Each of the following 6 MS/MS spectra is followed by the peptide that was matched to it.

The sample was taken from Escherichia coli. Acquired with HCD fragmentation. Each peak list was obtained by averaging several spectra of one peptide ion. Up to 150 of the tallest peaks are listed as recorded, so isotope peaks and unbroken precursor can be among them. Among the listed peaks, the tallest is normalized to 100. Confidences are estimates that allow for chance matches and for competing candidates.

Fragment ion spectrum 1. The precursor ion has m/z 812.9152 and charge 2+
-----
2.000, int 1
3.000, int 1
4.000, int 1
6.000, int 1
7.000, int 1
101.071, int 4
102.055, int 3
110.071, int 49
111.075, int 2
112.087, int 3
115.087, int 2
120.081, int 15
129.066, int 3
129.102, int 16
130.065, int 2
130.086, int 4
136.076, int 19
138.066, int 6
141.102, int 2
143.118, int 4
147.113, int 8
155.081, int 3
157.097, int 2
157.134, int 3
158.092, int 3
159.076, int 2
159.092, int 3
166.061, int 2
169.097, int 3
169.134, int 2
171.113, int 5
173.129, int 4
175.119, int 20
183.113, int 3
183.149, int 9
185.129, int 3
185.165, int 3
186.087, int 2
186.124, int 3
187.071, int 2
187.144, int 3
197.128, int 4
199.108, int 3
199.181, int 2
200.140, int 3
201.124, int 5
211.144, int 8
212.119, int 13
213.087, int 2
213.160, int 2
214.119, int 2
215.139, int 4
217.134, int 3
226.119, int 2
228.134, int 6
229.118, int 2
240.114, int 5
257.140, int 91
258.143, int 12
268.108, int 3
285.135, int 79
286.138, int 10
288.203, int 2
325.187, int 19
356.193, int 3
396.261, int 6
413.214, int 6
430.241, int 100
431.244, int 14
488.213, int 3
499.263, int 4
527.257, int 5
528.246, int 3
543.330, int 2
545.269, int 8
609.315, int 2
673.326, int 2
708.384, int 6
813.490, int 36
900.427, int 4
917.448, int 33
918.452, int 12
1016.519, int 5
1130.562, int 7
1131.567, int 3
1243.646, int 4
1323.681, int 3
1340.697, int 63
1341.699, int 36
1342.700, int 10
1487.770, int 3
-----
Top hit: HFPLNVPFQN[Deamidated]GPTR (confidence 99%)
Protein match: Acyl-coenzyme A dehydrogenase (fadE, Q47146)
Protein's organism: Escherichia coli
Residues whose order the peaks leave open: P7-F8, G11-T13
Interpreted peaks: 101.071 (imm. Q), 110.071 (imm. H), 111.075 (imm. H isotope), 112.087 (imm. R-NH3), 120.081 (imm. F), 155.081 (int(GP)), 158.092 (y1-NH3), 169.134 (int(VP-CO)), 171.113 (int(PT-CO)), 175.119 (y1), 183.149 (int(PL-CO)), 186.124 (int(NV-CO)), 197.128 (int(VP)), 199.108 (int(PT)), 200.140 (int(LN-CO)), 211.144 (int(PL)), 214.119 (int(NV)), 228.134 (int(LN)), 257.140 (a2), 258.143 (a2 isotope), 285.135 (b2), 286.138 (b2 isotope), 325.187 (int(PLN)), 356.193 (y3-NH3), 413.214 (y4-NH3), 430.241 (y4), 431.244 (y4 isotope), 488.213 (int(PFQN[Deamidated])), 527.257 (y5-H2O), 528.246 (y5-NH3), 545.269 (y5), 609.315 (b5), 673.326 (y6), 708.384 (b6), 900.427 (y8-NH3), 917.448 (y8), 918.452 (y8 isotope), 1016.519 (y9), 1130.562 (y10), 1131.567 (y10 isotope), 1243.646 (y11), 1323.681 (y12-NH3), 1340.697 (y12), 1341.699 (y12 isotope), 1342.700 (y12 2nd isotope), 1487.770 (y13)

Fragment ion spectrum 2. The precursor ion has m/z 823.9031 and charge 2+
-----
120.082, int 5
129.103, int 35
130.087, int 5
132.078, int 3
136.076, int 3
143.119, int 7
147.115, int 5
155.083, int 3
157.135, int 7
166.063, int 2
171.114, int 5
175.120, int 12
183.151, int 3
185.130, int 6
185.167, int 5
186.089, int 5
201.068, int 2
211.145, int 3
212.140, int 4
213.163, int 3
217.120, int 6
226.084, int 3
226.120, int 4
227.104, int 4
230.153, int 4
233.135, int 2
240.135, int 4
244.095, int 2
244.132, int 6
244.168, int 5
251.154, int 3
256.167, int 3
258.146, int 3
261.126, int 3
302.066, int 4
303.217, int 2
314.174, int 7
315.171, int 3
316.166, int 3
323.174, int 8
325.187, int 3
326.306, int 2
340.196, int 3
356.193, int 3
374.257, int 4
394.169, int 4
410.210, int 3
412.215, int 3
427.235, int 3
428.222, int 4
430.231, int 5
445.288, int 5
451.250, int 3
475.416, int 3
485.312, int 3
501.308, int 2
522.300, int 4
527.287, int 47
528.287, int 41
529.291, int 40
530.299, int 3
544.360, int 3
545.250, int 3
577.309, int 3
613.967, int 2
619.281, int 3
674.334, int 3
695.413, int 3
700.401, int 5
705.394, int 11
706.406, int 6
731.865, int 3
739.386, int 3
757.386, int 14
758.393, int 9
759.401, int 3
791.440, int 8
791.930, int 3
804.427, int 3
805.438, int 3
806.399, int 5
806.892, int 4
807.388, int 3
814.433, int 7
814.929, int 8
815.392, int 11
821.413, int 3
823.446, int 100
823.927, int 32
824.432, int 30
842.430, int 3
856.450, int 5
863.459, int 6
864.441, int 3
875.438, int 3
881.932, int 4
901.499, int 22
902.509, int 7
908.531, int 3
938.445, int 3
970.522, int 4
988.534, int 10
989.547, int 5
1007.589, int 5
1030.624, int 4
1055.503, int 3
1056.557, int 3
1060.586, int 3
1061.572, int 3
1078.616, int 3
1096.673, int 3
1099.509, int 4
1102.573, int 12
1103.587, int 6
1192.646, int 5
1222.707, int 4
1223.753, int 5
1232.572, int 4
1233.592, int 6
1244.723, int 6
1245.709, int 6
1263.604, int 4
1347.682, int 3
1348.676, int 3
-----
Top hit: GLENMNSPEMVAAKR (confidence 99%)
Protein match: Small ribosomal subunit protein uS5 (rpsE, P0A7W1)
Protein's organism: Escherichia coli
Residues whose order the peaks leave open: G1-L2, E9-M10
Interpreted peaks: 143.119 (a2), 171.114 (b2), 175.120 (y1), 303.217 (y2), 374.257 (y3), 445.288 (y4), 451.250 (y8^2+), 544.360 (y5), 545.250 (b5), 674.334 (y12^2+), 804.427 (y7), 805.438 (y7 isotope), 814.929 (p-H2O^2+), 815.392 (p-NH3^2+), 901.499 (y8), 902.509 (y8 isotope), 970.522 (y9-H2O), 988.534 (y9), 989.547 (y9 isotope), 1102.573 (y10), 1103.587 (y10 isotope), 1233.592 (y11), 1347.682 (y12), 1348.676 (y12 isotope)

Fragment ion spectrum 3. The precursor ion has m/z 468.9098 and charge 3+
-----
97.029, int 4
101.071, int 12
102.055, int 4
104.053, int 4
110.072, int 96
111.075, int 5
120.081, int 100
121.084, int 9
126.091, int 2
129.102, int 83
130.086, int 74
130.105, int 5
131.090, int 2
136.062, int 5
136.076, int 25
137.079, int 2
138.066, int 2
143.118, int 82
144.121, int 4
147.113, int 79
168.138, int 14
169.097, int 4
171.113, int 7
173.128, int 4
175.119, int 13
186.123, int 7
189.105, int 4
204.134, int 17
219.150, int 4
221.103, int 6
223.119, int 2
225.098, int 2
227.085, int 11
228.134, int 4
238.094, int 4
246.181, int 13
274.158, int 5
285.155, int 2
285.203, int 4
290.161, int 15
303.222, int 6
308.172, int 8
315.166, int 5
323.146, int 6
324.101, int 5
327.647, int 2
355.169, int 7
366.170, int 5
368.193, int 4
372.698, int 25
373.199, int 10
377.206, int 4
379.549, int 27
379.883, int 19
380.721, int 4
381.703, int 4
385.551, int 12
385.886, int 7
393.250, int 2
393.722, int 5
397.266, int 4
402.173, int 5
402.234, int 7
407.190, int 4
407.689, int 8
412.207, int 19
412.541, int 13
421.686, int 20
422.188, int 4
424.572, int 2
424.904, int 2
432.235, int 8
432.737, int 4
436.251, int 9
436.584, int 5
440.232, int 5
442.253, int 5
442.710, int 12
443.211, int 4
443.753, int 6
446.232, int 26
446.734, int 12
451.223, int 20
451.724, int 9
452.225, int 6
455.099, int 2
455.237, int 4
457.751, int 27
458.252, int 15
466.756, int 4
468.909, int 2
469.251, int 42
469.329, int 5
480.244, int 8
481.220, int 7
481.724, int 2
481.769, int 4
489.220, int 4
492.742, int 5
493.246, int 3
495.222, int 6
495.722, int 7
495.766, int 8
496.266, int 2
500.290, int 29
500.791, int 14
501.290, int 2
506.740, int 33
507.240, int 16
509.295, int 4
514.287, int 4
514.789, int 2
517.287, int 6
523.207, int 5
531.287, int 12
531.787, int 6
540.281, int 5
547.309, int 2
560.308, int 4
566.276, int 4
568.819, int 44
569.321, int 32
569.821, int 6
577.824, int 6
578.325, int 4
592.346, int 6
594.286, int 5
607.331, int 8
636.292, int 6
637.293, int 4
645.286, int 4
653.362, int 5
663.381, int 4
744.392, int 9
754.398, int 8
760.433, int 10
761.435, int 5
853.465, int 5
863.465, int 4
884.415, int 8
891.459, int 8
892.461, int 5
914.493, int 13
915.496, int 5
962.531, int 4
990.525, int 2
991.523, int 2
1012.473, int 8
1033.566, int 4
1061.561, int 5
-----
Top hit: GLH[Phospho]TRPAAQFVK (confidence 99%)
Protein match: Phosphocarrier protein HPr (ptsH, P0AA04)
Protein's organism: Escherichia coli
Residues whose order the peaks leave open: G1-L2, T4-R5
Interpreted peaks: 101.071 (imm. Q), 110.072 (imm. H), 111.075 (imm. H isotope), 120.081 (imm. F), 121.084 (imm. F isotope), 129.102 (y1-H2O), 130.086 (y1-NH3), 130.105 (y1-H2O isotope), 131.090 (y1-NH3 isotope), 143.118 (a2), 144.121 (a2 isotope), 147.113 (y1), 169.097 (int(PA)), 171.113 (b2), 246.181 (y2), 323.146 (b5^2+), 368.193 (int(PAAQ)), 380.721 (y7^2+), 393.250 (y3), 407.190 (b7^2+), 412.207 (y10^3+), 412.541 (y10^3+ isotope), 436.251 (p-H3PO4^3+), 436.584 (p-H3PO4^3+ isotope), 442.710 (b8^2+), 443.211 (b8^2+ isotope), 446.232 (int(AQFV)), 468.909 (p^3+), 500.290 (y9-H2O^2+), 500.791 (y9-H2O^2+ isotope), 501.290 (y9-H2O^2+ 2nd isotope), 506.740 (b9^2+), 507.240 (b9^2+ isotope), 509.295 (y9^2+), 592.346 (y5), 645.286 (b5), 663.381 (y6), 760.433 (y7), 761.435 (y7 isotope), 884.415 (b8), 1012.473 (b9)

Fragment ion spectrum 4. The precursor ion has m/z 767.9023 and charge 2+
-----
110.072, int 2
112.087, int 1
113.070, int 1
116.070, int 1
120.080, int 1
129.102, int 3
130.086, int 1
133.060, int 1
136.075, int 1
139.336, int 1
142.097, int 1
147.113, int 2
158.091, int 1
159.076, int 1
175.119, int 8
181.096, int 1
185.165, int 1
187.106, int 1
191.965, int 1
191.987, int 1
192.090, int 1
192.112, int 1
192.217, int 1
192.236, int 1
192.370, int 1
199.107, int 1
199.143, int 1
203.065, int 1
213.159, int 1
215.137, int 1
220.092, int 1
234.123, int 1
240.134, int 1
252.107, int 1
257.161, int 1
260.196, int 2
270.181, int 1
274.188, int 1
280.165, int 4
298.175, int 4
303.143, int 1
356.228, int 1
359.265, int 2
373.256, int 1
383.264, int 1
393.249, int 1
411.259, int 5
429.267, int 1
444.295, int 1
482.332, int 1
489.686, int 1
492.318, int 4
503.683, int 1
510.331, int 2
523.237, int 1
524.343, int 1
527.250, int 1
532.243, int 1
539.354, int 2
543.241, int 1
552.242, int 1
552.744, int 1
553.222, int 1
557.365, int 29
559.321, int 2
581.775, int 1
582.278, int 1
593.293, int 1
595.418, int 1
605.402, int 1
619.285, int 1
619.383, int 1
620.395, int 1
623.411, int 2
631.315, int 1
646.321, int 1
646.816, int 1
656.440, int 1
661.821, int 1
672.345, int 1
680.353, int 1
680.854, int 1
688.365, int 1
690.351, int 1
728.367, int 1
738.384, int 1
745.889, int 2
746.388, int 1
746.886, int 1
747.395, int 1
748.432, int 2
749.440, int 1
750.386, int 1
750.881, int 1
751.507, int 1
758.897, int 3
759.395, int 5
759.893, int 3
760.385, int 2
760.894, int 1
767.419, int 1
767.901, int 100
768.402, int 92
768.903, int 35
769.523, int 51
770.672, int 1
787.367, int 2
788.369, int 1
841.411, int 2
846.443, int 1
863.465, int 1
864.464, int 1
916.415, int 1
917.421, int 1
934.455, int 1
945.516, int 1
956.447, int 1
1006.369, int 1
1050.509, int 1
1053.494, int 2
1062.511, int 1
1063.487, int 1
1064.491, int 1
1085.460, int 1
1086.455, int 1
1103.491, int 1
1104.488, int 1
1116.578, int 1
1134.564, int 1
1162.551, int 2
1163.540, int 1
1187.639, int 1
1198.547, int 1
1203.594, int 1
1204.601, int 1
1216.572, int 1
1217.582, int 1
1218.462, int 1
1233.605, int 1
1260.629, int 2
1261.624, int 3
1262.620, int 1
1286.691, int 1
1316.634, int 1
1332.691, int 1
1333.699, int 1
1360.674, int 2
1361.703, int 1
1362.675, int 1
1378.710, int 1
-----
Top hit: GTVGSNRDEFVVVR (confidence 99%)
Protein match: Respiratory nitrate reductase 1 alpha chain (narG, P09152)
Protein's organism: Escherichia coli
Residues whose order the peaks leave open: G1-T2, V3-R7
Interpreted peaks: 112.087 (imm. R-NH3), 120.080 (imm. F), 158.091 (y1-NH3), 159.076 (b2), 175.119 (y1), 240.134 (b3-H2O), 257.161 (y2-NH3), 274.188 (y2), 356.228 (y3-NH3), 373.256 (y3), 523.237 (b10-H2O^2+), 532.243 (b10^2+), 581.775 (b11^2+), 582.278 (b11^2+ isotope), 619.383 (y5), 620.395 (y5 isotope), 631.315 (b12^2+), 672.345 (b7), 680.353 (y12-NH3^2+), 680.854 (b13^2+), 748.432 (y6), 749.440 (y6 isotope), 758.897 (p-H2O^2+), 759.395 (p-NH3^2+), 759.893 (p-NH3^2+ isotope), 760.385 (p-NH3^2+ 2nd isotope), 760.894 (p-NH3^2+ 3rd isotope), 767.901 (p^2+), 768.402 (p^2+ isotope), 768.903 (p^2+ 2nd isotope), 787.367 (b8), 788.369 (b8 isotope), 846.443 (y7-NH3), 863.465 (y7), 864.464 (y7 isotope), 916.415 (b9), 917.421 (b9 isotope), 1063.487 (b10), 1064.491 (b10 isotope), 1116.578 (y9-NH3), 1134.564 (a11), 1162.551 (b11), 1163.540 (b11 isotope), 1203.594 (y10-NH3), 1204.601 (y10-NH3 isotope), 1260.629 (y11-NH3), 1261.624 (b12), 1262.620 (b12 isotope), 1332.691 (a13), 1333.699 (a13 isotope), 1360.674 (b13)

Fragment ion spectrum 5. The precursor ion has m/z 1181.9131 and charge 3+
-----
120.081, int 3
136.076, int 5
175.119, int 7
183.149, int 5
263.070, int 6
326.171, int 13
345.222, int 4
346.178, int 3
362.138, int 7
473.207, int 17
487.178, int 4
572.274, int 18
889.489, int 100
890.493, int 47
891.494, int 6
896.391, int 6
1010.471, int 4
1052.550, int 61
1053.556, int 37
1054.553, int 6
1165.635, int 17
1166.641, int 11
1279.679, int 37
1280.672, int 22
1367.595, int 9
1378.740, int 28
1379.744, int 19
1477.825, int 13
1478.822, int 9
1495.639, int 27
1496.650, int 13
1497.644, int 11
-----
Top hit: GQDDAIMEEHQIQPIDM[Oxidation]VVVNLYPFAQTVAR (confidence 90%)
Protein match: Bifunctional purine biosynthesis protein PurH (purH, P15639)
Protein's organism: Escherichia coli
Residues whose order the peaks leave open: G1-A5, I6-I12, P14-V18, P24-T28, V29-A30
Interpreted peaks: 120.081 (imm. F), 136.076 (imm. Y), 175.119 (y1), 263.070 (int(DM[Oxidation])), 326.171 (int(PID)), 345.222 (y3), 346.178 (int(M[Oxidation]VV)), 362.138 (int(DM[Oxidation]V)), 473.207 (int(PIDM[Oxidation])), 487.178 (b5), 572.274 (int(PIDM[Oxidation]V)), 889.489 (y8), 890.493 (y8 isotope), 891.494 (y8 2nd isotope), 1052.550 (y9), 1053.556 (y9 isotope), 1054.553 (y9 2nd isotope), 1165.635 (y10), 1166.641 (y10 isotope), 1279.679 (y11), 1280.672 (y11 isotope), 1367.595 (b12), 1378.740 (y12), 1379.744 (y12 isotope), 1477.825 (y13), 1478.822 (y13 isotope), 1495.639 (b13), 1496.650 (b13 isotope), 1497.644 (b13 2nd isotope)

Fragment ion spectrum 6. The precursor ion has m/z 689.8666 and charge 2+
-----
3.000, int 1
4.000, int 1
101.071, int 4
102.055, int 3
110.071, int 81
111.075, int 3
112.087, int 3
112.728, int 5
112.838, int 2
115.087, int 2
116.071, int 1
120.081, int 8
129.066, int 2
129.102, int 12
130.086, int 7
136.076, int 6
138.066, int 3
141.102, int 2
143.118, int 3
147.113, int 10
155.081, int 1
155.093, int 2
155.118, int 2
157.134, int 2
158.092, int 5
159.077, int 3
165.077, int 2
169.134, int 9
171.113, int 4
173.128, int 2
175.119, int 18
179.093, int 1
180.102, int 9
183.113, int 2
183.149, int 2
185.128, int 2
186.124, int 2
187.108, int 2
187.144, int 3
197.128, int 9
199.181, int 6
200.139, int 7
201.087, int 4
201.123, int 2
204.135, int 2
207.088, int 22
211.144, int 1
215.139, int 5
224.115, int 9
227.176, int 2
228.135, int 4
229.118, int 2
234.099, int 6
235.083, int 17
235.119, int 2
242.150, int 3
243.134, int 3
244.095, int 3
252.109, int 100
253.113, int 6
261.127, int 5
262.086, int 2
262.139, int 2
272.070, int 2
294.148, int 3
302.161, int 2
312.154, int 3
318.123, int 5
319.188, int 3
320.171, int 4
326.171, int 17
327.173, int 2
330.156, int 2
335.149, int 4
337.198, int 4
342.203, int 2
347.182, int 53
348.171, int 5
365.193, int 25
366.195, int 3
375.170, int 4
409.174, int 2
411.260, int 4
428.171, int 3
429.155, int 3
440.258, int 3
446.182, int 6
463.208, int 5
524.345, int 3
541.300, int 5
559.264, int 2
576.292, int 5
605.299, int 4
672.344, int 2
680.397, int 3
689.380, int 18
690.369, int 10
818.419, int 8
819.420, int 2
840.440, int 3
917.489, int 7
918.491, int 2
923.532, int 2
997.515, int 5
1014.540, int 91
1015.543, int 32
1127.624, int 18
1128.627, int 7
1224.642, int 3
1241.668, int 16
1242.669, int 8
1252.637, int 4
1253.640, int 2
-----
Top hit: HNIPVELIQC[Carbamidomethyl]R (confidence 99%)
Protein match: PTS system galactitol-specific EIIB component (gatB, P37188)
Protein's organism: Escherichia coli
Residues whose order the peaks leave open: E6-L7
Interpreted peaks: 101.071 (imm. Q), 102.055 (imm. E), 110.071 (imm. H), 111.075 (imm. H isotope), 112.087 (imm. R-NH3), 158.092 (y1-NH3), 169.134 (int(PV-CO)), 175.119 (y1), 183.149 (int(IP-CO)), 197.128 (int(PV)), 199.181 (int(LI-CO)), 200.139 (int(NI-CO)), 201.123 (int(VE-CO)), 211.144 (int(IP)), 215.139 (int(EL-CO)), 224.115 (a2), 227.176 (int(LI)), 228.135 (int(NI)), 229.118 (int(VE)), 234.099 (b2-H2O), 235.083 (b2-NH3), 242.150 (int(IQ)), 243.134 (int(EL)), 252.109 (b2), 253.113 (b2 isotope), 318.123 (y2-NH3), 326.171 (int(PVE)), 327.173 (int(PVE) isotope), 335.149 (y2), 337.198 (a3), 342.203 (int(VEL)), 347.182 (b3-H2O), 365.193 (b3), 366.195 (b3 isotope), 446.182 (y3-NH3), 463.208 (y3), 559.264 (y4-NH3), 576.292 (y4), 672.344 (b6-H2O), 680.397 (int(PVELIQ)), 818.419 (y6), 819.420 (y6 isotope), 917.489 (y7), 918.491 (y7 isotope), 997.515 (y8-NH3), 1014.540 (y8), 1015.543 (y8 isotope), 1127.624 (y9), 1128.627 (y9 isotope), 1224.642 (y10-NH3), 1241.668 (y10), 1242.669 (y10 isotope)